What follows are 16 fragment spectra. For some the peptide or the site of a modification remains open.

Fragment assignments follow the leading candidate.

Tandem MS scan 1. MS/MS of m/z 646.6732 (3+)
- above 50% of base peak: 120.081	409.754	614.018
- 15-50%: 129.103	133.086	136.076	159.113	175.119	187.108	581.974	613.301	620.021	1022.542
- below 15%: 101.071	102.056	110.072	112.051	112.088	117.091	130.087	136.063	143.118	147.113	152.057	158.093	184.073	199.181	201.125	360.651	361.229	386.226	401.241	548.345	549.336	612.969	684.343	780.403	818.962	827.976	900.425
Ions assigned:
- y1, 175.119
- y6(2+), 361.229
- y7(2+), 409.754
- b2, 187.108
- y1-NH3, 158.093
- y7-NH3(2+), 401.241
- y10-H3PO4(2+), 549.336
- b10-H3PO4, 1022.542
- a2, 159.113
- parent-H3PO4(3+), 614.018
- imm(Q), 101.071
- imm(R-NH3), 112.088
ID: SVASQNRPVT[Phospho]PPPRVPR
Est. probability: 85%
Close rivals: anything else - 15%

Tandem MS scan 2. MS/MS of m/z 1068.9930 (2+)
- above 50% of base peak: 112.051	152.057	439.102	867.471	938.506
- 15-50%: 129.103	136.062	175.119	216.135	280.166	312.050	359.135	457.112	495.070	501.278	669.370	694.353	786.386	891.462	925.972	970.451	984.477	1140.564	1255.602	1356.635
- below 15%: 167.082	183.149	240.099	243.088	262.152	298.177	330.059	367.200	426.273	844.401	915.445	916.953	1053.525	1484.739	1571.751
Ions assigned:
- y1, 175.119
- y2, 262.152
- y5, 501.278
- y7, 669.370
- y9, 867.471
- y10, 938.506
- y11, 1053.525
- y12, 1140.564
- y13, 1255.602
- y14, 1356.635
- y15, 1484.739
- y16, 1571.751
- y16(2+), 786.386
- y18(2+), 891.462
- y19-H3PO4(2+), 925.972
- int. SK, 216.135
- int. PLS-H2O, 280.166
- int. PLS, 298.177
- int. APTP, 367.200
- int. PLSK, 426.273
ID: TSS[Phospho]PLSKTDSDAPTPAPAASR
Est. probability: 90%

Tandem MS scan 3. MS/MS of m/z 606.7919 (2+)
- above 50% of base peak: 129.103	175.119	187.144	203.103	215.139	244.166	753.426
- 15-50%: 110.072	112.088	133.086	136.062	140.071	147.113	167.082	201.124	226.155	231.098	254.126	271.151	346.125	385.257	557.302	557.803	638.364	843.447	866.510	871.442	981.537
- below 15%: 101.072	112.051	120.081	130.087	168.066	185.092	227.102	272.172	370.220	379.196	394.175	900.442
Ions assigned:
- y1, 147.113
- y2, 244.166
- b2, 271.151
- b3, 370.220
- y1-H2O, 129.103
- y1-NH3, 130.087
- y2-H2O, 226.155
- b2-NH3, 254.126
- b8-H3PO4, 871.442
- parent-H3PO4(2+), 557.803
- imm(R-NH3), 112.088
- imm(F), 120.081
ID: NRVPSFST[Phospho]PK
Est. probability: 45%
Close rivals: NRVPSFS[Phospho]TPK - 25%; NRVPS[Phospho]FSTPK - 15%
The fragments leave the site open.

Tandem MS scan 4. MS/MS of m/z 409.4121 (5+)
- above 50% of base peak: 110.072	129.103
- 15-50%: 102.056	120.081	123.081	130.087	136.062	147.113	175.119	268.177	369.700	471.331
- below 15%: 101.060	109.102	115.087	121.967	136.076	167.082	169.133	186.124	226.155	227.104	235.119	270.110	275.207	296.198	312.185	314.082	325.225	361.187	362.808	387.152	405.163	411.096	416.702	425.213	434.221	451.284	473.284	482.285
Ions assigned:
- y1, 147.113
- y2, 275.207
- y4, 471.331
- b6(2+), 312.185
- b7(2+), 369.700
- b8(2+), 434.221
- y1-H2O, 129.103
- y1-NH3, 130.087
- b2-NH3, 268.177
- b4-H2O, 451.284
- b7-NH3(2+), 361.187
- b8-H2O(2+), 425.213
- int. PGD, 270.110
- int. KPV, 325.225
- imm(E), 102.056
ID: KRPSPGDEPESS[Phospho]PKPVKK
Est. probability: 65%
Close rivals: KRPSPGDEPES[Phospho]SPKPVKK - 20%; anything else - 15%
The fragments leave the site open.

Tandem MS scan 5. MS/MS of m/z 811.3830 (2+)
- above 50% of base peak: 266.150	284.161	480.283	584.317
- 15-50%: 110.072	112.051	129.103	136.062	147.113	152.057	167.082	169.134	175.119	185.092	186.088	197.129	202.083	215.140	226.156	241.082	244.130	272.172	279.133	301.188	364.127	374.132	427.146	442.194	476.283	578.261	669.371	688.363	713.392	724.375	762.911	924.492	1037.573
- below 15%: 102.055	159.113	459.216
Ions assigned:
- y1, 175.119
- y5, 584.317
- b2, 202.083
- b4, 374.132
- y7-H3PO4, 724.375
- y8-H2O(2+), 459.216
- y9-H3PO4, 924.492
- y10-H3PO4, 1037.573
ID: NSDGLISIAS[Phospho]PPQSR
Est. probability: 90%
Close rivals: NSDGLIS[Phospho]IASPPQSR - 5%
The fragments leave the site open.

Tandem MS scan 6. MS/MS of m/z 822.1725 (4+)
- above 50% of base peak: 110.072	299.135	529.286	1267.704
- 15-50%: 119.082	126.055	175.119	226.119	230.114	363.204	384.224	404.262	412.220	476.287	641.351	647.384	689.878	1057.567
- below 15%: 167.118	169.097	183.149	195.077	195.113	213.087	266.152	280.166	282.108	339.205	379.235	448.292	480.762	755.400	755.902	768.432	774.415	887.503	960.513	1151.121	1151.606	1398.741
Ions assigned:
- y1, 175.119
- y3, 404.262
- y5, 647.384
- y8, 960.513
- y8(2+), 480.762
- y9, 1057.567
- y9(2+), 529.286
- y11, 1267.704
- y12, 1398.741
- b2, 230.114
- b2-NH3, 213.087
- b3-H3PO4, 299.135
- b4-H3PO4, 412.220
- b8-H3PO4, 774.415
- b9-H3PO4, 887.503
- int. PP-CO, 167.118
- int. PA, 169.097
- int. PP, 195.113
- int. PQ, 226.119
- int. PPA, 266.152
- int. LPQ, 339.205
- int. PPPA, 363.204
- int. PPAL, 379.235
- int. PPPAL, 476.287
- imm(H), 110.072
ID: TQS[Phospho]LPPPALPQLVAEQHMPIPPTDKDTKR
Est. probability: 90%

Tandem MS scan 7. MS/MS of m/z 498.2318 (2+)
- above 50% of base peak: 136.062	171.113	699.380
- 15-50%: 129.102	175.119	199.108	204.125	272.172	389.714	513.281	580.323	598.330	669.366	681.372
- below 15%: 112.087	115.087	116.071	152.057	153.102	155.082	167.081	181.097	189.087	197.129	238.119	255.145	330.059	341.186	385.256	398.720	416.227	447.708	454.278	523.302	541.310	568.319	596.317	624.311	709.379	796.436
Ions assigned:
- y1, 175.119
- y2, 272.172
- y3, 385.256
- y8(2+), 447.708
- b2, 199.108
- y2-NH3, 255.145
- y4-H3PO4, 454.278
- y5-H3PO4, 541.310
- y6-H3PO4, 598.330
- y7-H3PO4, 699.380
- y8-H3PO4, 796.436
- y8-H3PO4(2+), 398.720
- b2-H2O, 181.097
- a2, 171.113
- imm(R-NH3), 112.087
ID: TPTGSS[Phospho]LPR
Est. probability: 65%
Close rivals: TPTGS[Phospho]SLPR - 35%
The fragments leave the site open.

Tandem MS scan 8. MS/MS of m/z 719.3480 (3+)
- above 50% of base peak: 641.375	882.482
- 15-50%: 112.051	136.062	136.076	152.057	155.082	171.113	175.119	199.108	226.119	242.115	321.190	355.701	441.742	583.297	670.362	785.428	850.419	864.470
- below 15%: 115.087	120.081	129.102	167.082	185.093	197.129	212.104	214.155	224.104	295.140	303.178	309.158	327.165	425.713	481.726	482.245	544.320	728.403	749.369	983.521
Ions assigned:
- y1, 175.119
- y2, 303.178
- y5, 544.320
- y6, 641.375
- y6(2+), 321.190
- y7, 728.403
- y8, 785.428
- y9, 882.482
- y9(2+), 441.742
- y10, 983.521
- b2, 199.108
- b5, 583.297
- y7-H2O(2+), 355.701
- y9-H2O, 864.470
- b3-H2O, 295.140
- b8-H3PO4, 850.419
- b8-H3PO4(2+), 425.713
- a2, 171.113
- int. PG, 155.082
- int. SP-H2O, 167.082
- int. SP, 185.093
- int. PN, 212.104
- int. PGS-H2O, 224.104
- int. PQ, 226.119
- int. PGS, 242.115
- int. PQT-H2O, 309.158
- int. PQT, 327.165
- int. PNNR, 482.245
ID: TPNNRPTS[Phospho]PQTPGSPGALQR
Est. probability: 80%
Close rivals: TPNNRPT[Phospho]SPQTPGSPGALQR - 20%
The fragments leave the site open.

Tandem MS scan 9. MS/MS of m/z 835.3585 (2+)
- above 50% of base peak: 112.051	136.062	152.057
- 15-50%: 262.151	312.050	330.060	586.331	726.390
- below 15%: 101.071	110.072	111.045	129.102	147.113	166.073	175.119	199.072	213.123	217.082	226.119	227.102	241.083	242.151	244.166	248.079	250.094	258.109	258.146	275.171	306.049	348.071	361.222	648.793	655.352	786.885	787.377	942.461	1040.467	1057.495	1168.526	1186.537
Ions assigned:
- y1, 175.119
- y2, 262.151
- y3, 361.222
- y5, 586.331
- b3, 258.146
- y6-H3PO4, 655.352
- y7-H3PO4, 726.390
- y9-H3PO4, 942.461
- y10-H3PO4, 1057.495
- y11-H3PO4, 1186.537
- imm(Q), 101.071
ID: SGLQEDSEAS[Phospho]PQVSR
Est. probability: 99%

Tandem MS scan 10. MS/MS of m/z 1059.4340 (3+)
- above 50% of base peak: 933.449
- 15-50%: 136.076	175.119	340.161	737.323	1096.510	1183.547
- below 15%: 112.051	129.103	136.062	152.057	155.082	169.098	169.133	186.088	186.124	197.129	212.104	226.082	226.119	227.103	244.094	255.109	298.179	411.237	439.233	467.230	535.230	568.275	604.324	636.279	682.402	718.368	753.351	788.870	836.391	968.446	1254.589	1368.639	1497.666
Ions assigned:
- y1, 175.119
- y4, 535.230
- y5, 636.279
- y6, 737.323
- y7, 836.391
- y8, 933.449
- y8(2+), 467.230
- y9, 1096.510
- y10, 1183.547
- y11, 1254.589
- y12, 1368.639
- y13, 1497.666
- y18(2+), 968.446
- b3-H2O, 244.094
- int. PG, 155.082
- int. PV-CO, 169.133
- int. AN, 186.088
- int. PV, 197.129
- int. PGA, 226.119
- int. PVT, 298.179
- int. PGAN, 340.161
- int. PGANV, 439.233
- int. PGANVE, 568.275
- imm(Y), 136.076
ID: SSSSSSSEGTYT[Phospho]PGANVENASYPVTTC[Carbamidomethyl]AER
Est. probability: 15%
Close rivals: SSSSSS[Phospho]SEGTYTPGANVENASYPVTTC[Carbamidomethyl]AER - 10%; S[Phospho]SSSSSSEGTYTPGANVENASYPVTTC[Carbamidomethyl]AER - 10%; SSS[Phospho]SSSSEGTYTPGANVENASYPVTTC[Carbamidomethyl]AER - 10%; anything else - 55%
The fragments leave the site open.

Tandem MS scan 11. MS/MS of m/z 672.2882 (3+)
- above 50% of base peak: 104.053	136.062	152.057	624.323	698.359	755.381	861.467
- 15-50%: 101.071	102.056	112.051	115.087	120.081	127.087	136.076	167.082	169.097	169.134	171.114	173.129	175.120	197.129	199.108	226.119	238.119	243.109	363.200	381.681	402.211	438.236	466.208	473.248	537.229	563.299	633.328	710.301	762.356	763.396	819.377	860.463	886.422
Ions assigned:
- y1, 175.120
- y4, 466.208
- y7, 762.356
- y7(2+), 381.681
- y8, 819.377
- y4-CH4SO, 402.211
- y5-CH4SO, 473.248
- y7-CH4SO, 698.359
- y8-CH4SO, 755.381
- y9-CH4SO, 886.422
- b5-H3PO4, 438.236
- a2, 173.129
- int. GGQ, 243.109
- imm(Q), 101.071
- imm(M), 104.053
ID: SIS[Phospho]PAVGMGGQMGPQAGM[Oxidation]SR
Est. probability: 65%
Close rivals: S[Phospho]ISPAVGMGGQMGPQAGM[Oxidation]SR - 25%
The fragments leave the site open.

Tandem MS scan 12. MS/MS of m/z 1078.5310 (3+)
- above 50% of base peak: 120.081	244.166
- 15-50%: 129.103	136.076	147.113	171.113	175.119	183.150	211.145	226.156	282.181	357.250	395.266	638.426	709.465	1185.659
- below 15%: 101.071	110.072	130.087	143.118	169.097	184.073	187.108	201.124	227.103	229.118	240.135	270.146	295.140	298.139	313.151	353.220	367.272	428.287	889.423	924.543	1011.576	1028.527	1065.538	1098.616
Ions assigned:
- y1, 147.113
- y2, 244.166
- y3, 357.250
- y4, 428.287
- y6, 638.426
- y7, 709.465
- y10, 1011.576
- y11, 1098.616
- y12, 1185.659
- b2, 171.113
- y1-H2O, 129.103
- y1-NH3, 130.087
- y2-H2O, 226.156
- a2, 143.118
- int. AP, 169.097
- int. PI-CO, 183.150
- int. SV, 187.108
- int. LS, 201.124
- int. PI, 211.145
- int. LD, 229.118
- int. PIA, 282.181
- int. APLA, 353.220
- int. PIAL, 395.266
- imm(Q), 101.071
- imm(Y), 136.076
ID: AVYSDSYS[Phospho]PIALDSVVSTLSSSSQAPLALPK
Est. probability: 40%
Close rivals: AVYSDSYSPIALDSVVS[Phospho]TLSSSSQAPLALPK - 10%; AVYSDS[Phospho]YSPIALDSVVSTLSSSSQAPLALPK - 10%; AVYS[Phospho]DSYSPIALDSVVSTLSSSSQAPLALPK - 10%; anything else - 30%
The fragments leave the site open.

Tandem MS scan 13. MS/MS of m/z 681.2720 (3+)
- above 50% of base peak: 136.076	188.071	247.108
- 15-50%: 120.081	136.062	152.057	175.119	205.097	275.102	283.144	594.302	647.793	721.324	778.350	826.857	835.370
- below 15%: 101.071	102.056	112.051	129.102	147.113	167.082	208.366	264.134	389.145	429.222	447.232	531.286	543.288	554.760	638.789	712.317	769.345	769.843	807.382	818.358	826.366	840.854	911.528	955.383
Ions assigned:
- y1, 175.119
- y4, 447.232
- y5, 594.302
- y9(2+), 554.760
- y11(2+), 647.793
- y12(2+), 721.324
- y13(2+), 778.350
- y14(2+), 835.370
- y4-H2O, 429.222
- y11-H2O(2+), 638.789
- y12-H2O(2+), 712.317
- y13-H2O(2+), 769.345
- y13-NH3(2+), 769.843
- y14-H2O(2+), 826.366
- y14-NH3(2+), 826.857
- b2-H3PO4, 275.102
- b3-H3PO4, 389.145
- int. FG, 205.097
- imm(Q), 101.071
- imm(E), 102.056
- imm(F), 120.081
- imm(Y), 136.076
ID: [Acetyl]-S[Phospho]YNNFGERDNEFGSQR
Est. probability: 98%

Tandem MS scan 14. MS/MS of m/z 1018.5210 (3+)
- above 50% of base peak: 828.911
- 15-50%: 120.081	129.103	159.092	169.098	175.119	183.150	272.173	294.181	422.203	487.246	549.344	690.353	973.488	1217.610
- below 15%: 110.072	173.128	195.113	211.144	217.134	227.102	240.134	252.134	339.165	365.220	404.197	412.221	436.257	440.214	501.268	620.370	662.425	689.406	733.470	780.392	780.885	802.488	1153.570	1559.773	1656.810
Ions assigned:
- y1, 175.119
- y7, 690.353
- y9, 973.488
- y9(2+), 487.246
- y11, 1217.610
- y15, 1559.773
- y15(2+), 780.392
- y16, 1656.810
- y16(2+), 828.911
- b2, 211.144
- b6, 549.344
- b7, 662.425
- b8, 733.470
- b9-H3PO4, 802.488
- b12-H2O, 1153.570
- a2, 183.150
- int. PP, 195.113
- int. PPG, 252.134
- int. PPV, 294.181
- int. PPGS, 339.165
- int. PPVA, 365.220
- int. PPVAA, 436.257
- int. PPGST, 440.214
- imm(F), 120.081
- imm(W), 159.092
ID: LPPVAALAS[Phospho]PSSILPPGSTPFPWGGSNSLR
Est. probability: 75%
Close rivals: LPPVAALASPSS[Phospho]ILPPGSTPFPWGGSNSLR - 10%; LPPVAALASPS[Phospho]SILPPGSTPFPWGGSNSLR - 5%
The fragments leave the site open.

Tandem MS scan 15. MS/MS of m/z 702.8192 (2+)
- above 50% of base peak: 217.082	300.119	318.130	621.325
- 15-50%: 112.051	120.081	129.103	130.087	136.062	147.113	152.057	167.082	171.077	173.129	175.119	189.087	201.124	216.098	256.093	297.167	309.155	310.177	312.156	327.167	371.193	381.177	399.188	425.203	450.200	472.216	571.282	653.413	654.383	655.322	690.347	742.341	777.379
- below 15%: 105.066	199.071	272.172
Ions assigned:
- y1, 147.113
- y2, 310.177
- y3, 425.203
- y5, 621.325
- b2, 217.082
- b3, 318.130
- y1-H2O, 129.103
- y1-NH3, 130.087
- y6-H3PO4, 690.347
- y7-H3PO4, 777.379
- b2-H2O, 199.071
- b3-H2O, 300.119
- b4-H2O, 399.188
- a2, 189.087
- int. TV-CO, 173.129
- int. TV, 201.124
- int. PVD, 312.156
ID: TDTVISS[Phospho]PVDYK
Est. probability: 75%
Close rivals: TDTVIS[Phospho]SPVDYK - 20%
The fragments leave the site open.

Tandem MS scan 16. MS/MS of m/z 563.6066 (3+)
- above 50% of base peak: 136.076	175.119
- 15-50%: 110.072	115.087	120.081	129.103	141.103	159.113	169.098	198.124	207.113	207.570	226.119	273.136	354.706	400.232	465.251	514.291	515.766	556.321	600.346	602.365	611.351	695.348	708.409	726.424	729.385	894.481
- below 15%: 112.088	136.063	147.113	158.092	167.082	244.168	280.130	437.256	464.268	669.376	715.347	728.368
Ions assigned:
- y1, 147.113
- y2, 244.168
- y5, 514.291
- y6, 611.351
- y7, 708.409
- y7(2+), 354.706
- y1-H2O, 129.103
- b7-H3PO4, 715.347
ID: AKSVS[Phospho]EMPAPPAQAPK
Est. probability: 55%
Close rivals: AKS[Phospho]VSEMPAPPAQAPK - 35%
The fragments leave the site open.

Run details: Taxon: Neurospora crassa. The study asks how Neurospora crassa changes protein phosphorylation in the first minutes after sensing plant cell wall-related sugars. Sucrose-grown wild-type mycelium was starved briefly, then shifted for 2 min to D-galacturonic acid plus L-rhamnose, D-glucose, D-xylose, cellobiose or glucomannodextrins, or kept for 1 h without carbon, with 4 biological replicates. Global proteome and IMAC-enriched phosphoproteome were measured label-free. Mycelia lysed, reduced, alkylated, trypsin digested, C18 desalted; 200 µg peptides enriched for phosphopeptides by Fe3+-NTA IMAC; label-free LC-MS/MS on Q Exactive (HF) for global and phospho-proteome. Digest: trypsin.